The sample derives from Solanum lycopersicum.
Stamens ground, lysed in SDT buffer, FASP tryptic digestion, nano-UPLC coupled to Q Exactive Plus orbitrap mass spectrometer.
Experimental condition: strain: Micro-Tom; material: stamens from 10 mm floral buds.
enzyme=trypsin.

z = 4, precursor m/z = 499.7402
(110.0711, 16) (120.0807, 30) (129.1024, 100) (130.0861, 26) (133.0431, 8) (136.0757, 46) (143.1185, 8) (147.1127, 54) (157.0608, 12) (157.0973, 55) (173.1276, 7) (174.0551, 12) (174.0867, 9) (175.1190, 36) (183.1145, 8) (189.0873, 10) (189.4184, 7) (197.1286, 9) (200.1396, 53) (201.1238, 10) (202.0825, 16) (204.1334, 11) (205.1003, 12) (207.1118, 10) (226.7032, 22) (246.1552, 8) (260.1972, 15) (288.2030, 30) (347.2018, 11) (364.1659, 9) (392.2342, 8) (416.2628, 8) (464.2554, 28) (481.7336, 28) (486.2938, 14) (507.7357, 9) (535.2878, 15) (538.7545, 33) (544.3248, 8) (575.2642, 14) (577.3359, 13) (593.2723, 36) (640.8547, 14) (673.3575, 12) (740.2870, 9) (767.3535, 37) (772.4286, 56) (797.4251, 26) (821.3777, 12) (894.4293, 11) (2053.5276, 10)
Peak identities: 147.1127 -> y1 +K; 204.1334 -> y2 +G; 364.1659 -> y3 +C[+57.0215]; 593.2723 -> y6 +GTA; 821.3777 -> y8 +DL; 157.0973 -> b2 +VG; 481.7336 -> b9^2; 538.7545 -> b10^2 +N; 130.0861 -> y1-17; 575.2642 -> y6-18; 129.1024 -> a2; 110.0711 -> imm. H; 120.0807 -> imm. F; 133.0431 -> imm. C(cam)
Suggested sequence: VGVHHFNGNNVDLGTAC[+57.0215]GK
Confidence: very likely
Calculated monoisotopic mass: 1994.9381 Da | Mass error: -3.2 ppm | Explained intensity: 41% | Bond coverage: 8 of 18 | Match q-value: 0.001 | Organism: Solanum lycopersicum | Measured neutral mass: 1994.932 Da | Order not fixed by the main ion series: V1-G2, V3-N9, D12-L13, G14-A16